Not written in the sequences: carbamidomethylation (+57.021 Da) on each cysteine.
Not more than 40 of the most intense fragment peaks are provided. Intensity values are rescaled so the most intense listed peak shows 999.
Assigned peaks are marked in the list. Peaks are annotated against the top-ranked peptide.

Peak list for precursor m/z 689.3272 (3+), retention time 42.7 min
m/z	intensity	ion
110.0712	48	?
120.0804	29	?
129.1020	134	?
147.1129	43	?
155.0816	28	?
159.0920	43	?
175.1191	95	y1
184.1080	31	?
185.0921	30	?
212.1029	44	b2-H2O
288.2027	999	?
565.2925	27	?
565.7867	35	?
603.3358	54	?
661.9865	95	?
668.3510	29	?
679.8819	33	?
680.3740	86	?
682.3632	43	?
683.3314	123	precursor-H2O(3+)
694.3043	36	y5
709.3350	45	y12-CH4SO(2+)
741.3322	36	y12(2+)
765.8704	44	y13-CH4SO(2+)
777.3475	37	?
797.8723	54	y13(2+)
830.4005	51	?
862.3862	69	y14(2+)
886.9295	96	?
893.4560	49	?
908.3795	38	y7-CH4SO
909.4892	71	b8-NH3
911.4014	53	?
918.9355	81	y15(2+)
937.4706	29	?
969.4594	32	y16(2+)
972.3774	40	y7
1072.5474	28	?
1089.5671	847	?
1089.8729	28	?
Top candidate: QTLELARNPAMM[Oxidation]QEMMR, 40% or QTLELARNPAM[Oxidation]MQEMMR, 35% or QTLEIARNPAMM[Oxidation]QEMMR, 20%

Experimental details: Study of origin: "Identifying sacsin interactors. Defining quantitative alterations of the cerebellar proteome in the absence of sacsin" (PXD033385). The study covers Homo sapiens and Mus musculus. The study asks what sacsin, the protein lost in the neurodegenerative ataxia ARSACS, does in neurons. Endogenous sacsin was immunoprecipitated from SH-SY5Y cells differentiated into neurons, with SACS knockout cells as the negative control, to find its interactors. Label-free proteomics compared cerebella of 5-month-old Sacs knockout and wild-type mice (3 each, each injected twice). Conditions of this sample: strain: C57BL/6; material: cerebellum; genotype: wild type; extract: whole tissue lysate (8 M urea); method: Orbitrap Exploris 480. Proteins were digested with trypsin. Peptides were fragmented with HCD.